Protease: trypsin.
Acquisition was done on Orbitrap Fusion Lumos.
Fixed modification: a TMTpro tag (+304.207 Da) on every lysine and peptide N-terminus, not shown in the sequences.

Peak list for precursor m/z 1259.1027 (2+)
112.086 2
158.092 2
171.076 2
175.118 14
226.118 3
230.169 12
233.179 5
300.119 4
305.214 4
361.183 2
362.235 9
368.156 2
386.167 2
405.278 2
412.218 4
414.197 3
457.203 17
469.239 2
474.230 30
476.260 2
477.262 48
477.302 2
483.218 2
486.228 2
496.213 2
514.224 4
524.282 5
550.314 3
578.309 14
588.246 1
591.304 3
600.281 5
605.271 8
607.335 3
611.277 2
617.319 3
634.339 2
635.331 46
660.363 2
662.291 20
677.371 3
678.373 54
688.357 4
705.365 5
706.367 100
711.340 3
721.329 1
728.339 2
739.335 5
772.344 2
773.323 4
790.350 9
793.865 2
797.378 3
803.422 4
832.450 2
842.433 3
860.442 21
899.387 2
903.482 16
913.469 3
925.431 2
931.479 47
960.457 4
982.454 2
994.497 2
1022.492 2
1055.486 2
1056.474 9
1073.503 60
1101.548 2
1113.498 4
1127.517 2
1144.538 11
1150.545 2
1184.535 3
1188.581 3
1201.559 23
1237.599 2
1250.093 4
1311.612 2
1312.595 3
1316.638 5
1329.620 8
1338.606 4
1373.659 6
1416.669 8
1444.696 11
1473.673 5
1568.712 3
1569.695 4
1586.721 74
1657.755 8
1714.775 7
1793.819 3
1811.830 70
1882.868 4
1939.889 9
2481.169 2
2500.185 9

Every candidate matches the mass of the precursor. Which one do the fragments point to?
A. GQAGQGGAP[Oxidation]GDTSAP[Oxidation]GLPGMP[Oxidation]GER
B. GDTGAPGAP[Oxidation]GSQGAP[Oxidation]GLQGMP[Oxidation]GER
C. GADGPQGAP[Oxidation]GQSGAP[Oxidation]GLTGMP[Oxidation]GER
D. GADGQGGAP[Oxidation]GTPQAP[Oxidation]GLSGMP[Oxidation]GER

B; GDTGAPGAP[Oxidation]GSQGAP[Oxidation]GLQGMP[Oxidation]GER.

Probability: 90%
Peaks accounted for: immonium R-17 at 112.086; y1-17 at 158.092; P[Oxidation]G internal at 171.076; y1 at 175.118; GAP internal at 226.118; P[Oxidation]GE internal at 300.119; cleaved tag at 305.214; y3 at 361.183; b1 at 362.235; P[Oxidation]GSQ internal at 386.167; P[Oxidation]GLQ internal at 412.218; y4-17 at 457.203; P[Oxidation]GLQG internal at 469.239; y4 at 474.230; b2 at 477.262; PGAP[Oxidation]GS internal at 483.218; P[Oxidation]GSQGA internal at 514.224; a3 at 550.314; b3 at 578.309; y5-17 at 588.246; P[Oxidation]GLQGM internal at 600.281; y5 at 605.271; a4 at 607.335; b4-18 at 617.319; b4 at 635.331; y6 at 662.291; a5 at 678.373; b5-18 at 688.357; b5 at 706.367; y15-18^2+ at 728.339; y7-18 at 772.344; y7-17 at 773.323; y7 at 790.350; y16^2+ at 793.865; b6 at 803.422; a7 at 832.450; b7-18 at 842.433; b7 at 860.442; a8 at 903.482; b8-18 at 913.469; b8 at 931.479; y9 at 960.457; y10-18 at 1055.486; y10-17 at 1056.474; y10 at 1073.503; b10 at 1101.548; y11-17 at 1127.517; y11 at 1144.538; y12-17 at 1184.535; b11 at 1188.581; y12 at 1201.559; prec-18^2+ at 1250.093; y13-18 at 1311.612; y13-17 at 1312.595; b12 at 1316.638; y13 at 1329.620; b13 at 1373.659; b14 at 1444.696; y15 at 1473.673; y16-18 at 1568.712; y16-17 at 1569.695; y16 at 1586.721; y17 at 1657.755; y18 at 1714.775; y19-18 at 1793.819; y19 at 1811.830; y20 at 1882.868; y21 at 1939.889